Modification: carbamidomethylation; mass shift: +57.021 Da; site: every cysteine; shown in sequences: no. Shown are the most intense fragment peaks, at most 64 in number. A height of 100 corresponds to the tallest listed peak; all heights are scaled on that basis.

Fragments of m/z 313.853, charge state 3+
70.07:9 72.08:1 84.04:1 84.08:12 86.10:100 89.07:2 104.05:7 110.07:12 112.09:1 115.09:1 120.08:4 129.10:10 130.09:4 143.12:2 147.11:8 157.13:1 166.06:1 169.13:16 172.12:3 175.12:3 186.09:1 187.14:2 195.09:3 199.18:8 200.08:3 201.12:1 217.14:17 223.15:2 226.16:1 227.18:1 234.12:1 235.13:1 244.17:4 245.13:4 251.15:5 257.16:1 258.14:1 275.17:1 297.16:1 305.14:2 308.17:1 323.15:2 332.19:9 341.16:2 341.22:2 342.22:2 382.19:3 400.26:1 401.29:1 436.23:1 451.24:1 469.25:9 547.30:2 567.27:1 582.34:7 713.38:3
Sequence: LLMLHGQK
Match confidence: very strong
Alternatives: none found
Share of listed intensity explained: 77%
Backbone bonds with an ion: 6 of 7
Measured neutral mass: 938.537 Da
Residues whose order the peaks leave open: none
Peak identities: y1 at 147.11; y2 at 275.17; y3 at 332.19; y4 at 469.25; y4++ at 235.13; y5 at 582.34; y6 at 713.38; b2 at 227.18; y1-H2O at 129.10; y1-NH3 at 130.09; y2-H2O at 257.16; y2-NH3 at 258.14; y4-H2O at 451.24; a2 at 199.18; internal GQ at 186.09; internal HG at 195.09; internal LM-CO at 217.14; internal LH-CO at 223.15; internal LM at 245.13; internal LH at 251.15; internal LHG at 308.17; internal HGQ at 323.15; internal MLH at 382.19; internal LHGQ at 436.23; imm(Q-NH3) at 84.04; imm(K-NH3) at 84.08; imm(L/I) at 86.10; imm(M) at 104.05; imm(H) at 110.07

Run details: Sampled organism(s): Homo sapiens. The sample: material: cell line; strain: JHOS4. Cleavage enzyme: trypsin. Fragmented by HCD.